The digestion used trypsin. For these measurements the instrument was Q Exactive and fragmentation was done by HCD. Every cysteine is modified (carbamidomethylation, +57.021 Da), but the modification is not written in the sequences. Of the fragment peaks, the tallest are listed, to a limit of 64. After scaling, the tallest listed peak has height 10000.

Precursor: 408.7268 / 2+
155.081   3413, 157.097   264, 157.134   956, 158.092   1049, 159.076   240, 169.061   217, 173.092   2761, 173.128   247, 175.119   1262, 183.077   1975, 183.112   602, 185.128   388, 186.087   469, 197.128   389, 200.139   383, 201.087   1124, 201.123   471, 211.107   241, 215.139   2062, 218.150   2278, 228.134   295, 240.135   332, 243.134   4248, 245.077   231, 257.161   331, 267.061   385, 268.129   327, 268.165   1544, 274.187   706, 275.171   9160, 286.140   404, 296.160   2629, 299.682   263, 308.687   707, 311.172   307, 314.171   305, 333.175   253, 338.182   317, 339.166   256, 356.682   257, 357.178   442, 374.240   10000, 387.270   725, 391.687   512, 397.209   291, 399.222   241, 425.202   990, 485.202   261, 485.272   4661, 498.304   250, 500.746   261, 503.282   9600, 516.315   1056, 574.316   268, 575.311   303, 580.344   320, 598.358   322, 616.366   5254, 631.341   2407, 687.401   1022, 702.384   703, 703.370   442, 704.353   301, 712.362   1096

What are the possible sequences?
EALEVGAK 99%

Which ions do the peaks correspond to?
157.10 VG internal; 157.13 AL-CO internal; 173.09 a2+; 183.08 b2-H2O+; 185.13 AL internal; 200.14 y2-H2O+; 201.09 b2+; 201.12 y2-NH3+; 215.14 LE-CO internal; 218.15 y2+; 228.13 VGA internal; 243.13 LE internal; 257.16 y3-H2O+; 268.13 EVG-H2O internal; 275.17 y3+; 286.14 EVG internal; 296.16 b3-H2O+; 299.68 y6-H2O++; 308.69 y6++; 314.17 b3+; 357.18 EVGA internal; 374.24 y4+; 399.22 LEVG internal; 425.20 b4-H2O+; 485.27 y5-H2O+; 503.28 y5+; 598.36 y6-H2O+; 616.37 y6+; 687.40 y7+

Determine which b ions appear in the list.
b2 and b3.

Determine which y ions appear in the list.
y2, y3, y4, y5, y6 and y7.

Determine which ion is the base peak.
Ion y4+ is the peak at m/z 374.240: the last 4 residues (VGAK), charge 1+.